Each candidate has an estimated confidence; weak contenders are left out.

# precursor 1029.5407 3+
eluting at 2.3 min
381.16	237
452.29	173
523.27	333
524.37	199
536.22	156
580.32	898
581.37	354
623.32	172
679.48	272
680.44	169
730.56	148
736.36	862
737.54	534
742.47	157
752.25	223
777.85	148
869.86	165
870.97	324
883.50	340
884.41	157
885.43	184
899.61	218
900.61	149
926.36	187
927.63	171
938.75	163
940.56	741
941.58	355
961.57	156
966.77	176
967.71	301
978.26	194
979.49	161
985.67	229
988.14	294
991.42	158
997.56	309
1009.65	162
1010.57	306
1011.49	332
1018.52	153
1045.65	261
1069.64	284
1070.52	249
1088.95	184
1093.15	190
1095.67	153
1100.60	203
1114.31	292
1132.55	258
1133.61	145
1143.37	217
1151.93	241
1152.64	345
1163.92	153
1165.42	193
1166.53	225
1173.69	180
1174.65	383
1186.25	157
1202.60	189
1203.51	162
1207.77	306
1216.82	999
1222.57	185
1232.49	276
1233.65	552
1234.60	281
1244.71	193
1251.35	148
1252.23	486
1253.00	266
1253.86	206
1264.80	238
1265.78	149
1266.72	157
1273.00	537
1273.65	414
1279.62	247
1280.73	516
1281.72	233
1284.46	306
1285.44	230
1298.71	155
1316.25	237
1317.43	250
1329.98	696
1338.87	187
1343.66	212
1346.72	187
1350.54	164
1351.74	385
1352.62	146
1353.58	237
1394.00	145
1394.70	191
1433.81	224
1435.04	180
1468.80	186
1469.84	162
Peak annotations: 961.57: y7, 1018.52: y8 +G, 1132.55: y10 +GG, 1233.65: y11 +T, 1346.72: y12 +L, 777.85: y14^2 +AH, 869.86: y16^2 +AI, 580.32: y16^3, 938.75: y17^2 +H, 988.14: y18^2 +V, 1045.65: y19^2 +D, 1216.82: y22^2 +ENV, 1273.00: y23^2 +I, 1329.98: y24^2 +L, 967.71: y26^3 +LE, 997.56: b9, 870.97: b16^2, 927.63: b17^2 +L, 978.26: b18^2 +T, 1351.74: b25^2, 1133.61: y10 13C, 1234.60: y11 13C
Sequence: SVLELIENVDVHAIAHLTGGGFWENIPR
Conf.: confident, 99%
Runners-up: none
Modifications: none
Mass error: +0.6 ppm
Intensity explained: 28%
Cleavages seen: 15 of 27
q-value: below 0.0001

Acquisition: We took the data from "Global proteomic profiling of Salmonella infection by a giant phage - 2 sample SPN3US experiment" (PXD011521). For digestion, trypsin was used. The instrument was LTQ Orbitrap Velos. The fragment scans are low resolution (about ±0.5 m/z).